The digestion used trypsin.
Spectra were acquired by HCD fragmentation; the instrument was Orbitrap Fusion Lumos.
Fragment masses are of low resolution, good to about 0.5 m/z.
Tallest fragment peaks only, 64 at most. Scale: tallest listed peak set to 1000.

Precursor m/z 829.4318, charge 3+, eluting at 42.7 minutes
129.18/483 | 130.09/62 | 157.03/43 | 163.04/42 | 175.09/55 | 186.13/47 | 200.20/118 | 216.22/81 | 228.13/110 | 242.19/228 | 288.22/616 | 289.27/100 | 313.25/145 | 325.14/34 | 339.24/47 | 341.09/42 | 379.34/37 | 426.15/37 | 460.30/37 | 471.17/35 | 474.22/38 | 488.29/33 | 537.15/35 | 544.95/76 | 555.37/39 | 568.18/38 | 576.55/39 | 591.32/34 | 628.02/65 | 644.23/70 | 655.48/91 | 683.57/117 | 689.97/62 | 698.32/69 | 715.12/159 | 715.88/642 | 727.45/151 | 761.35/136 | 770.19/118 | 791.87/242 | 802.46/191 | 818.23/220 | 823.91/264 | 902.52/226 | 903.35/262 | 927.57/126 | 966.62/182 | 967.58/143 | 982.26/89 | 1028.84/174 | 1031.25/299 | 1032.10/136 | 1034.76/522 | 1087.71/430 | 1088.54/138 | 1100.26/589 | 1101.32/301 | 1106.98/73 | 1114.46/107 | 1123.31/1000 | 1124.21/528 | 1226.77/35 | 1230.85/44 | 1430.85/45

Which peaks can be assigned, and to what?
y1 175.09, y2 288.22, y4 474.22, y10++ 544.95, y14++ 802.46, y16++ 902.52, y17++ 966.62, y18++ 1031.25, y19++ 1087.71, y20++ 1123.31, y21+++ 791.87, b2 242.19, b3 313.25, b5 555.37, b20++ 1100.26, a6 655.48

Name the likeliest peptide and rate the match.
#1 LKAIEQSIEQEEGLNRSSADLR (prob. 99%)

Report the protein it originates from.
Syntaxin-1B (Stx1b, P61264), residues 92 to 113.

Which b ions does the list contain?
b2, b3, b5 and b20.

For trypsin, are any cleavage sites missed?
It contains 2, located after K2 and R16.